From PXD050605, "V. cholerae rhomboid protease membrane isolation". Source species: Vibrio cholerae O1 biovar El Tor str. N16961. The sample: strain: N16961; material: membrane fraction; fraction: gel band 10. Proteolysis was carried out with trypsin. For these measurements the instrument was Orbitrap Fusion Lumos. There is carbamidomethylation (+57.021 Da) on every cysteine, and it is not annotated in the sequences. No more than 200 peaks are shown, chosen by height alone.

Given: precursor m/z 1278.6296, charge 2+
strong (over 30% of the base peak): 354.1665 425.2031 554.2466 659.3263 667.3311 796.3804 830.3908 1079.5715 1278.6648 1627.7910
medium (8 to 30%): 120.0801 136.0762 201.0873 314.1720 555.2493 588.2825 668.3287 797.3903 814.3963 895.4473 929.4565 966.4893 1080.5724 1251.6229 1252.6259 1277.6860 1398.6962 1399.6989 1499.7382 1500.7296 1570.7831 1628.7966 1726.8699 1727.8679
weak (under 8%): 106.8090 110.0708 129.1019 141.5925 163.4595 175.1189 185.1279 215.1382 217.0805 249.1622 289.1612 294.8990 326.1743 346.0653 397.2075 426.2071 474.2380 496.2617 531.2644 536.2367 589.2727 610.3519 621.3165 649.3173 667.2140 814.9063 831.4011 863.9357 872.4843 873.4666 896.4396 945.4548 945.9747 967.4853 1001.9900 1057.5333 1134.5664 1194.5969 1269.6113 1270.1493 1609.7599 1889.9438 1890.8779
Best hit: [-17.0265]-QELAELYVGATFGDLAVHAGGGQNR (confidence 99%)
Modifications: cyclisation to pyroglutamate on the N-terminus
Elemental formula: C112H170N32O37
Theoretical neutral mass: 2555.2405 Da
Precursor mass error: +1.6 ppm
Matched intensity: 86%
Cleavages seen: 21 of 24
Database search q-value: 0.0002
Precursor neutral mass: 2555.245 Da
Order taken from the database: Q1-L3, G22-Q23
Fragment annotation: 175.1189 -> y1, 289.1612 -> y2, 474.2380 -> y4, 531.2644 -> y5, 588.2825 -> y6, 659.3263 -> y7, 796.3804 -> y8, 895.4473 -> y9, 966.4893 -> y10, 1079.5715 -> y11, 1194.5969 -> y12, 1251.6229 -> y13, 1398.6962 -> y14, 1499.7382 -> y15, 1570.7831 -> y16, 1627.7910 -> y17, 814.3963 -> y17(2+), 1726.8699 -> y18, 863.9357 -> y18(2+), 1889.9438 -> y19, 945.4548 -> y19(2+), 1001.9900 -> y20(2+), 354.1665 -> b3, 425.2031 -> b4, 554.2466 -> b5, 667.3311 -> b6, 830.3908 -> b7, 929.4565 -> b8, 1057.5333 -> b10, 1134.5664 -> b23(2+), 1609.7599 -> y17-H2O, 536.2367 -> b5-H2O, 649.3173 -> b6-H2O, 326.1743 -> a3, 397.2075 -> a4, 1269.6113 -> precursor-H2O(2+), 185.1279 -> int. LA, 201.0873 -> int. AE, 314.1720 -> int. ELA, 110.0708 -> Imm-H, 120.0801 -> Imm-F, 136.0762 -> Imm-Y, 426.2071 -> b4 13C, 555.2493 -> b5 13C, 668.3287 -> b6 13C, 797.3903 -> y8 13C, 831.4011 -> b7 13C, 967.4853 -> y10 13C, 1080.5724 -> y11 13C, 1252.6259 -> y13 13C, 1399.6989 -> y14 13C, 1500.7296 -> y15 13C, 1628.7966 -> y17 13C, 1727.8679 -> y18 13C